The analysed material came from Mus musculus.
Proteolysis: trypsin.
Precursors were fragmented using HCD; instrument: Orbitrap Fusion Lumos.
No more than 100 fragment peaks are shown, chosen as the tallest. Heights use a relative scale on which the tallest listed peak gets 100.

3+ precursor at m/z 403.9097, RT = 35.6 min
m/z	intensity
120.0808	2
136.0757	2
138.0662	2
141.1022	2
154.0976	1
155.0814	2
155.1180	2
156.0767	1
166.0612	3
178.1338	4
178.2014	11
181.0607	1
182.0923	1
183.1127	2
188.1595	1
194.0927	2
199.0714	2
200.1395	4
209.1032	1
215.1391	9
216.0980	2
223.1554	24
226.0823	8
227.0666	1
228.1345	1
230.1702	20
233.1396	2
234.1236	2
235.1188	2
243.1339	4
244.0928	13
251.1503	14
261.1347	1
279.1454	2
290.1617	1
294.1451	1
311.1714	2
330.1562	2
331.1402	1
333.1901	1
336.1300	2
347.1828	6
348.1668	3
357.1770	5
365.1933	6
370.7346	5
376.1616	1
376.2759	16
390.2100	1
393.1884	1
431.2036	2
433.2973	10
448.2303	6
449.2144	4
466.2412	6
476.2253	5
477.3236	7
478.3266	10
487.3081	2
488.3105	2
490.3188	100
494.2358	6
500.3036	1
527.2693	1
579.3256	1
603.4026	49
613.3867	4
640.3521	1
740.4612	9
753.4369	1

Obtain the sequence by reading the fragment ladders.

A precursor at m/z 403.9097 with charge 3+ means a neutral mass of 1208.707 Da.

For the y series, read from the C-terminus and start from water plus a proton (19.018):
y1 376.2759: +357.2581 = K(+229.16)
y2 433.2973: +57.0214 = G
y3 490.3188: +57.0215 = G
y4 603.4026: +113.0838 = L/I
y5 740.4612: +137.0586 = H
Gap between the last y ion and the whole peptide (MH+): 469.25 = a gap (residues unknown)

Stepping through the b ions from the N-terminus, beginning from a proton (1.007):
b2 243.1339: +242.1266 = a gap, perhaps E + L/I
b3 357.1770: +114.0431 = N

Joining the ladders at b 357.1770 and y 740.4612: 113.08 = L/I

What the steps support is [242.1266 Da]NLHLGGK[TMT6plex]; they leave the rest open. I and L are not distinguished.

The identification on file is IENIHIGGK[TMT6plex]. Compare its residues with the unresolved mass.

- IE: calculated 242.127, observed 242.1266
Whole peptide: calculated 1208.708 Da, measured 1208.707.

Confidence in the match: 0.99
Peak labels: 200.14 int. NI-CO; 215.14 a2; 216.10 int. EN-CO; 223.16 int. IH-CO; 226.08 int. EN-H2O; 228.13 int. NI; 230.17 whole tag; 243.13 b2; 244.09 int. EN; 251.15 int. IH; 357.18 b3; 365.19 int. NIH; 370.73 y5++; 376.28 y1; 433.30 y2; 490.32 y3; 494.24 int. ENIH; 603.40 y4; 740.46 y5